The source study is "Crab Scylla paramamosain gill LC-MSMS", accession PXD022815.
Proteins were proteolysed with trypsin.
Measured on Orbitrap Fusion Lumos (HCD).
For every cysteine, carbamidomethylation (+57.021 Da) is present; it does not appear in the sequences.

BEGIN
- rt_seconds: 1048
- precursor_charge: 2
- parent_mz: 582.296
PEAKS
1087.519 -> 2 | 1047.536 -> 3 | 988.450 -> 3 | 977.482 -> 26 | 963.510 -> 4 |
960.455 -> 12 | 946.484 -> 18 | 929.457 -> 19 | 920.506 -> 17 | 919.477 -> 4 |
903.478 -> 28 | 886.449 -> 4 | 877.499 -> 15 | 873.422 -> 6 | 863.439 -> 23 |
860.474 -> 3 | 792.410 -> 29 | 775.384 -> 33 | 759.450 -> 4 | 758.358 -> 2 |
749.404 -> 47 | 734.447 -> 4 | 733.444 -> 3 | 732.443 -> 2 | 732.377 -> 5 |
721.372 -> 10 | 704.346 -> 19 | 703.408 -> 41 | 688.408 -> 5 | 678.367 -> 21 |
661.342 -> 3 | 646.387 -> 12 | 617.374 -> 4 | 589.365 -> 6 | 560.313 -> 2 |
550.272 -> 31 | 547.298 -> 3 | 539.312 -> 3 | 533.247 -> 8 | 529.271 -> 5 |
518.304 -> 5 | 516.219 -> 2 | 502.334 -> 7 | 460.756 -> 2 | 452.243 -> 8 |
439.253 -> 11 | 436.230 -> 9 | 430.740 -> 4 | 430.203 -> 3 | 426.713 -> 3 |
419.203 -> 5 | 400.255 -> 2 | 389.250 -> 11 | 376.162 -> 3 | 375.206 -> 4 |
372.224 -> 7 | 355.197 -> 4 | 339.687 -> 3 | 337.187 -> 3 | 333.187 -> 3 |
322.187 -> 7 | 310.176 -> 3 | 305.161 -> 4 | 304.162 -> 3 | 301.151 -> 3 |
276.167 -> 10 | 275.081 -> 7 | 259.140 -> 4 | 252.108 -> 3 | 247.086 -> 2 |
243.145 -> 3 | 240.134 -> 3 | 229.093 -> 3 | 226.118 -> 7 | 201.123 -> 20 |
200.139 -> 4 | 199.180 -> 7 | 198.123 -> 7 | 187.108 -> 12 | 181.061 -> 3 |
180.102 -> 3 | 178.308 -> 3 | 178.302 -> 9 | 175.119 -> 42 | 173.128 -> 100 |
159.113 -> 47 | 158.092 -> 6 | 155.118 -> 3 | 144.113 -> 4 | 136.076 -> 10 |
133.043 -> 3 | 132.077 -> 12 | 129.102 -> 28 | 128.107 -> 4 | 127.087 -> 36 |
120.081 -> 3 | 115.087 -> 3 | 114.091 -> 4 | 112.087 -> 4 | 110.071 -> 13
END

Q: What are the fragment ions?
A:
* 112.09 = immonium R-17
* 133.04 = immonium C(cam)
* 158.09 = y1-17
* 159.11 = a2
* 175.12 = y1
* 187.11 = b2
* 259.14 = y2-17
* 275.08 = int. CGG
* 276.17 = y2
* 301.15 = b3
* 372.22 = y3-17
* 389.25 = y3
* 502.33 = y4
* 589.37 = y5
* 646.39 = y6
* 703.41 = y7
* 863.44 = y8
* 960.46 = y9-17
* 977.48 = y9

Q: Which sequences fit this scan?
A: SVNCGGSIITR [almost certain, 99%]

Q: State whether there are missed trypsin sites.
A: No site was missed.

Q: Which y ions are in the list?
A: y1, y2, y3, y4, y5, y6, y7, y8 and y9.

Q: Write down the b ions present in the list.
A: b2 and b3.

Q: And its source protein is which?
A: Peptidase S1 domain-containing protein (O3P69_014856, A0AAW0TZH5), residues 131 to 141.